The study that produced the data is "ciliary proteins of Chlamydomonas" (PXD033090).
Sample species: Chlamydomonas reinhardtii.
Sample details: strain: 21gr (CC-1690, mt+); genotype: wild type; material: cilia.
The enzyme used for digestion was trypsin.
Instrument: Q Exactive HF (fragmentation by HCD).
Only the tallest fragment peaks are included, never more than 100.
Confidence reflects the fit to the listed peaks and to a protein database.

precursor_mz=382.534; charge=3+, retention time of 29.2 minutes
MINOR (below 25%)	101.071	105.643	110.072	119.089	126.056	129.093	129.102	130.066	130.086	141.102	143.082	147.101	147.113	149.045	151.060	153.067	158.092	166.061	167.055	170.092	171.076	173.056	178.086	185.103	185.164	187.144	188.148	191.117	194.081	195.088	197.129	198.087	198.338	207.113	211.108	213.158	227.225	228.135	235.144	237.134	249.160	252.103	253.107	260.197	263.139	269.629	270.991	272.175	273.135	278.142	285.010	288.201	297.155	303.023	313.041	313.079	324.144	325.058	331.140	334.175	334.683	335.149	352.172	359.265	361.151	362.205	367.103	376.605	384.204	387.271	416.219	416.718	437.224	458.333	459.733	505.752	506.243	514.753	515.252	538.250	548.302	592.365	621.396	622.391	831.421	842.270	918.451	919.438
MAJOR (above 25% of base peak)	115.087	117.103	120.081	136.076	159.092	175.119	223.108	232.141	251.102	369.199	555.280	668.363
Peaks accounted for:
- 101.071: Q immonium
- 110.072: H immonium
- 136.076: Y immonium
- 158.092: y1-NH3
- 159.092: W immonium
- 175.119: y1
- 185.103: y3²⁺
- 195.088: internal-HG
- 211.108: b2-NH3
- 223.108: internal-SY-CO
- 228.135: b2
- 232.141: y2
- 251.102: internal-SY
- 269.629: y4-NH3²⁺
- 278.142: y4²⁺
- 297.155: b3-H2O
- 324.144: internal-WH
- 334.683: y5²⁺
- 352.172: y3-NH3
- 369.199: y3
- 416.219: y6²⁺
- 459.733: y7²⁺
- 514.753: y8-H2O²⁺
- 515.252: y8-NH3²⁺
- 538.250: y4-NH3
- 555.280: y4
- 668.363: y5
- 831.421: y6
- 918.451: y7
Possible peptides:
1. VQSYLWHGR	99%
Mods: none
Elemental formula: C53H76N16O13
Calculated mass: 1144.5778 Da
Share of listed intensity explained: 56%
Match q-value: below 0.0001
Source protein: Uncharacterized protein (CHLRE_11g469000v5, A8JC52)
Protein positions: 130-138
Organism: Chlamydomonas reinhardtii
Observed mass: 1144.580 Da
Order not fixed by the main ion series: V1-Q2